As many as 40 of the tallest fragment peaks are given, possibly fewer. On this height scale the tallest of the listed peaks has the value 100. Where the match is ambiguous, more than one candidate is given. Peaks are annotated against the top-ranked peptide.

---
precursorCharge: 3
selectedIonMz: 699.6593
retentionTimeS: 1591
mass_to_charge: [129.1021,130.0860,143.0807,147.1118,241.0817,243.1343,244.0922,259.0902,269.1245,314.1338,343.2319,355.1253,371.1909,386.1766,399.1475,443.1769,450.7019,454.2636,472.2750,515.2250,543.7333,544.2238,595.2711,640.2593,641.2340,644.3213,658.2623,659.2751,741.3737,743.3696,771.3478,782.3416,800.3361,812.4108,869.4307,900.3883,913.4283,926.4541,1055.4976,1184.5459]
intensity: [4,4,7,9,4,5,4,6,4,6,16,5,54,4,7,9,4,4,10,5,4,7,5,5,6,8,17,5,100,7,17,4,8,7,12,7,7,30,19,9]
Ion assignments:
mz,ion
129.10,y(1)-18
130.09,y(1)-17
143.08,b(2)
147.11,y(1)
241.08,internal EE-18
243.13,internal IE
244.09,internal EGG
259.09,internal EE
314.13,internal PTD
343.23,y(3)
371.19,y(7)(2+)
399.15,internal PGDE
443.18,internal PTDE
454.26,y(4)-18
472.28,y(4)
544.22,internal PTDET
595.27,internal PGDEPV
644.32,y(6)
658.26,internal PTDETN
741.37,y(7)
800.34,b(8)
812.41,y(8)
869.43,y(9)
913.43,b(9)
926.45,y(10)
1055.50,y(11)
1184.55,y(12)
Peptide candidates:
* AAPTDETNIEEGGAPGDEPVK, probability 99%
Mods: none
Chemical formula: C87H137N23O37
Precursor mass error: +0.7 ppm
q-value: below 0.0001

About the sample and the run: The biological material was derived from Caenorhabditis elegans. Digestion protease: trypsin. Acquisition details: instrument Orbitrap Exploris 480, fragmentation HCD.